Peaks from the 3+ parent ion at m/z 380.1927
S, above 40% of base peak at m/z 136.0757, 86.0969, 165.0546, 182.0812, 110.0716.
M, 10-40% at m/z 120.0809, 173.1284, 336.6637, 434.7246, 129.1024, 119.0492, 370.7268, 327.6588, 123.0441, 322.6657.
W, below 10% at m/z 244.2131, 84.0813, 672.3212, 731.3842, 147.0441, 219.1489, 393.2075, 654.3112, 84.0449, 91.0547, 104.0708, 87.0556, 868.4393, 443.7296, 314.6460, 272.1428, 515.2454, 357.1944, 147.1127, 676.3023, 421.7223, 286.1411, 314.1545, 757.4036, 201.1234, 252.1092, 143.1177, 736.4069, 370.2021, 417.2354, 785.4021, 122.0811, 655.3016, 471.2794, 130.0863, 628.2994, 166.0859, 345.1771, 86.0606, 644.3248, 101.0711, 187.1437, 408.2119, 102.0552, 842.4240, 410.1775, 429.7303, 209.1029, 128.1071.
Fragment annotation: [(182.0812, "y(1)"), (252.1092, "b(2)"), (408.2119, "b(3)"), (286.1411, "b(4)++"), (672.3212, "b(5)"), (336.6637, "b(5)++"), (785.4021, "b(6)"), (393.2075, "b(6)++"), (443.7296, "b(7)++"), (654.3112, "b(5)-H2O"), (655.3016, "b(5)-NH3"), (327.6588, "b(5)-H2O++"), (868.4393, "b(7)-H2O"), (434.7246, "b(7)-H2O++"), (644.3248, "a(5)"), (86.0969, "L/I immonium"), (87.0556, "N immonium"), (110.0716, "H immonium"), (136.0757, "Y immonium")]
Candidates:
  HNRYTITAY | near certain, 99%
Mods: none
Error: -0.4 ppm
Bonds covered: 7 of 8
Protein match: Coagulation factor XIII A chain (F13A1, P00488)
Taxon: Homo sapiens
Residues whose order the peaks leave open: H1-N2

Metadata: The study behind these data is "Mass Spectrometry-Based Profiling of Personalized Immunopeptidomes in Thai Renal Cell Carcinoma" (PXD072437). Taxon: Homo sapiens. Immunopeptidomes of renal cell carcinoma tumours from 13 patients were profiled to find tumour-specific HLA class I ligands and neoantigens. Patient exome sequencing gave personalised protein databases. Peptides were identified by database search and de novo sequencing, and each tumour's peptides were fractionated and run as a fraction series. Recorded for this sample: material: kidney tumour tissue; clinical group: renal cell carcinoma; extract: HLA class I immunopeptides (W6/32 immunoprecipitation); fraction: 1. A protease was not used on the sample before the peptides were measured. Data acquired on Q Exactive HF.